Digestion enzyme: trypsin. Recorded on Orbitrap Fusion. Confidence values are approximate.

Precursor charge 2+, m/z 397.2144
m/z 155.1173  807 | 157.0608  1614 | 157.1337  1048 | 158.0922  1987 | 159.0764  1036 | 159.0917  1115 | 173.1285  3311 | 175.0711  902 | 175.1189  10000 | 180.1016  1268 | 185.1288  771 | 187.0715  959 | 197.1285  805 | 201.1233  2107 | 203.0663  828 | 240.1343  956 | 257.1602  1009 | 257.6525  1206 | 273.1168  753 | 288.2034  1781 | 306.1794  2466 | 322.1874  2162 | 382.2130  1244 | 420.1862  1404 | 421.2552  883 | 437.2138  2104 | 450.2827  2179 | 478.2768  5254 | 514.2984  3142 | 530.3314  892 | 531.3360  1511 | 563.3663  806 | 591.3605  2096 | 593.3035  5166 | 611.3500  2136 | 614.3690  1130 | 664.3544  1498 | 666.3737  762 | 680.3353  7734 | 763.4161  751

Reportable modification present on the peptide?
No modifications to list.

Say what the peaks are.
158.09 is y1-NH3, 173.13 is a2, 175.12 is y1, 201.12 is b2, 240.13 is b3-H2O, 273.12 is y2-NH3, 420.19 is y3-NH3, 437.21 is y3, 593.30 is y5, 680.34 is y6

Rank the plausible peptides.
LSGVFDR 99%

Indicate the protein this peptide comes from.
Signal recognition particle protein (ffh, Q5LNF9, Ruegeria pomeroyi), residues 9 to 15.